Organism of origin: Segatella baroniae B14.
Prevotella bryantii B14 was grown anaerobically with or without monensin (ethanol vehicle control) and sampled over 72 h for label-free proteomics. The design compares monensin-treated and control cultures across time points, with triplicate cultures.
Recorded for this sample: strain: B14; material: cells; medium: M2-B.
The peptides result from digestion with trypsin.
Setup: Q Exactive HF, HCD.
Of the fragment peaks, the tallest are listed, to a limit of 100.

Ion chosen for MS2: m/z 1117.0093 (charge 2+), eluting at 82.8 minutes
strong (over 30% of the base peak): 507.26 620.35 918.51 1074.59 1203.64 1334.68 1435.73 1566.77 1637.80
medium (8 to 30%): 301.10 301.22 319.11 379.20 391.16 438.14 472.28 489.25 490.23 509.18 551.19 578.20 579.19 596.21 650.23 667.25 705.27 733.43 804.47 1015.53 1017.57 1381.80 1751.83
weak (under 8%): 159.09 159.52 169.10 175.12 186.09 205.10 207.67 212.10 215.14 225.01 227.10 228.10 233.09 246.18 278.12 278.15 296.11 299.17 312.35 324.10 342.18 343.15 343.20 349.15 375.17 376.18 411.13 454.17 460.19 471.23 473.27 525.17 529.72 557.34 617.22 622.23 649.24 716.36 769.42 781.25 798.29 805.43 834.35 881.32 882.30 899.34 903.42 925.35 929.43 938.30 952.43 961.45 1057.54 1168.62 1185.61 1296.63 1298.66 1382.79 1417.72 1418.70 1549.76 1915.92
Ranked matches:
1. ASC(+57.02)YNAMTMEGVNALIQTMK - 99%
Modifications: carbamidomethylation on C3
Molecular formula: C92H153N25O31S4
Theoretical neutral mass: 2232.0047 Da
Mass error: -0.3 ppm
Matched intensity: 75%
Bonds covered: 16 of 19
Protein's organism: Segatella baroniae
Measured neutral mass: 2232.004 Da
Assignments:
* 186.09 = NA internal
* 205.10 = MT-CO internal
* 233.09 = MT internal
* 278.12 = YN internal
* 278.15 = y2
* 296.11 = C(+57.02)Y-CO internal
* 299.17 = NAL internal
* 301.10 = b3-H2O
* 319.11 = b3
* 324.10 = C(+57.02)Y internal
* 343.20 = IQT internal
* 349.15 = YNA internal
* 379.20 = y3
* 438.14 = C(+57.02)YN internal
* 489.25 = y4-H2O
* 490.23 = y4-NH3
* 507.26 = y4
* 509.18 = C(+57.02)YNA internal
* 578.20 = b5-H2O
* 579.19 = b5-NH3
* 596.21 = b5
* 620.35 = y5
* 649.24 = b6-H2O
* 650.23 = b6-NH3
* 667.25 = b6
* 733.43 = y6
* 798.29 = b7
* 804.47 = y7
* 881.32 = b8-H2O
* 882.30 = b8-NH3
* 899.34 = b8
* 918.51 = y8
* 1017.57 = y9
* 1074.59 = y10
* 1185.61 = y11-H2O
* 1203.64 = y11
* 1334.68 = y12
* 1417.72 = y13-H2O
* 1418.70 = y13-NH3
* 1435.73 = y13
* 1549.76 = y14-NH3
* 1566.77 = y14
* 1637.80 = y15
* 1751.83 = y16